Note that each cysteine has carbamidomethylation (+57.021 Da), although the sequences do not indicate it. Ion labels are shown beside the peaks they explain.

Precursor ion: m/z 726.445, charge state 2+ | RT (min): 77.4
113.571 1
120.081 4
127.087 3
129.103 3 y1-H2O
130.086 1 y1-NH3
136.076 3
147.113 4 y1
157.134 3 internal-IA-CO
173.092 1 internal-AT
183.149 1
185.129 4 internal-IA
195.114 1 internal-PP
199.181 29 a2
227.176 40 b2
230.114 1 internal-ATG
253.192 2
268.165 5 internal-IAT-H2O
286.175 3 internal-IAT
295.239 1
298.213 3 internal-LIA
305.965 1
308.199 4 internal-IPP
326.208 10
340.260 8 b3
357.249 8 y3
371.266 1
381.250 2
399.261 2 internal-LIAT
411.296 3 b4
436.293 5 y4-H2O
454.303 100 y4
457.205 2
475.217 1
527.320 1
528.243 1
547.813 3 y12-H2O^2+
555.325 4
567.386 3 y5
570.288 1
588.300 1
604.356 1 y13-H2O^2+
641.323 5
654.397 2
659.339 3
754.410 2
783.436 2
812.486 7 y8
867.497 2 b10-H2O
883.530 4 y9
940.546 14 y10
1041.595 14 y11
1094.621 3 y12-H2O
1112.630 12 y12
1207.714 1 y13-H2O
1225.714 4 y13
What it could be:
  LLIATGASSAIPPIK (high)
Theoretical neutral mass: 1450.8759 Da | Intensity explained: 84% | Bonds covered: 10 of 14 | Protein match: Oxidoreductase, NAD/FAD binding subunit (CD630_01760, Q18CR6) | Measured neutral mass: 1450.875 Da | Order not fixed by the main ion series: S8-A10, P13-I14

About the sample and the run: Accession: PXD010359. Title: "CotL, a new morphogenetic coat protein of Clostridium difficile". organism=Clostridioides difficile 630. Sample details: strain: 630; material: spores; extract: total spore proteins, urea 8 M. Cleavage enzyme: trypsin. The peptide ions were fragmented by HCD; the mass spectrometer was Q Exactive HF.